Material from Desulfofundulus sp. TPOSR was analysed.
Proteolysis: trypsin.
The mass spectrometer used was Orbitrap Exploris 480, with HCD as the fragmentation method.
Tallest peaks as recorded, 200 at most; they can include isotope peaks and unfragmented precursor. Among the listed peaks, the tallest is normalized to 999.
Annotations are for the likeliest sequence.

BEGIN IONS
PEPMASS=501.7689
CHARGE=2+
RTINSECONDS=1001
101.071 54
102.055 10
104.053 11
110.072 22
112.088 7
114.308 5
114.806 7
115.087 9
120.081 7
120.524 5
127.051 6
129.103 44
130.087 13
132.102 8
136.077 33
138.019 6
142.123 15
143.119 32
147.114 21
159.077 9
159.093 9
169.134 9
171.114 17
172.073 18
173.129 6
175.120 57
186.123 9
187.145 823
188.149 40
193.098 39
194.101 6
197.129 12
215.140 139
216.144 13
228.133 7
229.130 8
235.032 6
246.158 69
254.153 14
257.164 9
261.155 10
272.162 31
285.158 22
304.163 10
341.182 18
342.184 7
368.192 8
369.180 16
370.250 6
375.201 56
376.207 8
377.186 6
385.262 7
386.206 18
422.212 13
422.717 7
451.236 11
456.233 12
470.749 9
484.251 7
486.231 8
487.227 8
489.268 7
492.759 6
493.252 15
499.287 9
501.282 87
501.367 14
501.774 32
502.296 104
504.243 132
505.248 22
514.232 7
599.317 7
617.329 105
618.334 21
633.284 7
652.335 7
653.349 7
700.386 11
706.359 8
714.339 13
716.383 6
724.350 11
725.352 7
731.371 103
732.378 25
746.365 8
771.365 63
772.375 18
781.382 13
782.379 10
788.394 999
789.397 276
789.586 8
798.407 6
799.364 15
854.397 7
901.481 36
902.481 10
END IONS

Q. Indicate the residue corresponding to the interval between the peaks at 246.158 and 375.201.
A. Difference 129.043, in line with glutamate (E) (residue mass 129.043).

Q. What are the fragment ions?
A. y1 (175.120), y2 (246.158), y3 (375.201), y4 (504.243), y5 (617.329), y6 (731.371), y7 (788.394), y8 (901.481), b2 (215.140), b3 (272.162), b4 (386.206), b5 (499.287), y2-NH3 (229.130), y4-H2O (486.231), y5-H2O (599.317), y6-NH3 (714.339), y7-NH3 (771.365), b2-H2O (197.129), b3-H2O (254.153), b4-H2O (368.192), b4-NH3 (369.180), a2 (187.145), precursor-H2O 2+ (492.759), precursor-NH3 2+ (493.252), LG-CO internal (143.119), LG internal (171.114), GN internal (172.073), LGN internal (285.158), immonium E (102.055), immonium R-NH3 (112.088), a2 isotope (188.149), b2 isotope (216.144), y3 isotope (376.207), y4 isotope (505.248), y5 isotope (618.334), y6 isotope (732.378), y7-NH3 isotope (772.375), y7 isotope (789.397), y8 isotope (902.481)

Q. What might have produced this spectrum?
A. TLGNLEEAR, secure

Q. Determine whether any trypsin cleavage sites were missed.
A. It has none.

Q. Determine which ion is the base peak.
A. The peak at m/z 788.394 is y7: the last 7 residues (GNLEEAR), charge 1+.